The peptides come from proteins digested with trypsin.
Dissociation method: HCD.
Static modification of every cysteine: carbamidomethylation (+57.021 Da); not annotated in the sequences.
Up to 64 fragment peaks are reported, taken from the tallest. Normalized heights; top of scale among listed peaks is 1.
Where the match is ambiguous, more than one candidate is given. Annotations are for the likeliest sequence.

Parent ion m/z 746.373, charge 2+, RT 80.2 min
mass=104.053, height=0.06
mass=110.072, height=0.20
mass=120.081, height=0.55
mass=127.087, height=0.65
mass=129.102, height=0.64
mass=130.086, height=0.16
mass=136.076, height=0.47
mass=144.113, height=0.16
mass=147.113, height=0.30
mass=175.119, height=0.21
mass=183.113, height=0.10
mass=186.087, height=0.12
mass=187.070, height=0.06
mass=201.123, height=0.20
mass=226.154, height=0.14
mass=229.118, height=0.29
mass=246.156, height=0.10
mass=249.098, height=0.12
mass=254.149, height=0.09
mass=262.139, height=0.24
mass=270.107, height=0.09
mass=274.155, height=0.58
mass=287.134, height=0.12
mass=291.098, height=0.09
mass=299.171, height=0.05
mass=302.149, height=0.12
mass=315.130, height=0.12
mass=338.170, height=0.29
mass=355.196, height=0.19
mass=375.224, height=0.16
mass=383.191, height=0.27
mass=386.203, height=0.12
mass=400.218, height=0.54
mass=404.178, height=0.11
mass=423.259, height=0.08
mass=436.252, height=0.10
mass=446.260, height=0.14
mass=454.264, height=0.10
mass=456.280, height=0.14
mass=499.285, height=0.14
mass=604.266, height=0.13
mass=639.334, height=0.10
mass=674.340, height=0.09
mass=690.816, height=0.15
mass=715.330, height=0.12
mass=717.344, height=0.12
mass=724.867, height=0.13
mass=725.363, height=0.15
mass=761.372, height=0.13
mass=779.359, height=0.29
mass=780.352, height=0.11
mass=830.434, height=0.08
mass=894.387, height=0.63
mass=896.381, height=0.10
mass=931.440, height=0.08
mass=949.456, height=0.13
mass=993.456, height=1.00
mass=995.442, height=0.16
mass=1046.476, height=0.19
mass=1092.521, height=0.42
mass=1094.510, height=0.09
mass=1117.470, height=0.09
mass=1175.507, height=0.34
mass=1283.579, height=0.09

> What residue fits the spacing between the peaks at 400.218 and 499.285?
Delta = 99.067; match: valine (V) (residue mass 99.068).

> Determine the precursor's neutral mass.
The expression (m/z − 1.00728) × 2 evaluates to 1490.731 Da.

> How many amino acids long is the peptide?
13 residues long.

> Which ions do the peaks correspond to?
imm. M at 104.053; a1 at 129.102; y1-NH3 at 130.086; y1 at 147.113; y2 at 262.139; y3 at 375.224; b3-NH3 at 383.191; b3 at 400.218; y4 at 446.260; b4 at 499.285; y7 at 779.359; y8 at 894.387; y9 at 993.456; b9 at 1046.476; y10 at 1092.521

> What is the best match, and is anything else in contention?
* (carb)-LDKVVDSMDALDK | 0.99